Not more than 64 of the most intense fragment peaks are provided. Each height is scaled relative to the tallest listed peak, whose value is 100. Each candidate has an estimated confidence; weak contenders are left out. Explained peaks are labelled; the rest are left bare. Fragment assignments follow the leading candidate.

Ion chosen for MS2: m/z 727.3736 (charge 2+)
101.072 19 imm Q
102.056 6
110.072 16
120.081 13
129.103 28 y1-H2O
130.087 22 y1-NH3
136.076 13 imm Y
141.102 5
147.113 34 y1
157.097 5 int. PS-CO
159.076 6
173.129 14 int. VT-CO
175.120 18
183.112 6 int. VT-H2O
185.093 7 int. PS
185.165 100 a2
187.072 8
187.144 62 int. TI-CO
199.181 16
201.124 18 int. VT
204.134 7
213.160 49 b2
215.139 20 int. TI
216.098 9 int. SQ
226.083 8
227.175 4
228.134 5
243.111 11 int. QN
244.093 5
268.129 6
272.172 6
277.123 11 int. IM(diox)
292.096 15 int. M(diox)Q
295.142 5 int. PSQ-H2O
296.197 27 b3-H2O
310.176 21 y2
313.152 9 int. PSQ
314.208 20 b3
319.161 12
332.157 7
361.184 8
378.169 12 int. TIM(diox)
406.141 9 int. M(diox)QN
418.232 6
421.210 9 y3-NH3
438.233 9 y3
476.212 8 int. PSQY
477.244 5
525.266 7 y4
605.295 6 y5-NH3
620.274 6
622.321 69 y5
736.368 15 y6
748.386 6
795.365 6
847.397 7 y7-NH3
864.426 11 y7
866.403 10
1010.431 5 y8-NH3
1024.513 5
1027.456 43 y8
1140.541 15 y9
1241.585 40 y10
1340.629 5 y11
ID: IVTIM(diox)QNPSQYK [high]
Modified residues: dioxidation on M5
Monoisotopic mass: 1452.7283 Da
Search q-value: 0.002
Source protein: Small ribosomal subunit protein uS13 (rps-18, O18240)
Location: 67-78
Neutral mass: 1452.733 Da
Order not fixed by the main ion series: none

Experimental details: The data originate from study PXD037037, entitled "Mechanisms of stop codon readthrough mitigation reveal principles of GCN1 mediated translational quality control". The study's record names Caenorhabditis elegans and Homo sapiens. Peptides were generated by digestion with trypsin. How were the spectra acquired? On Q Exactive HF, using HCD.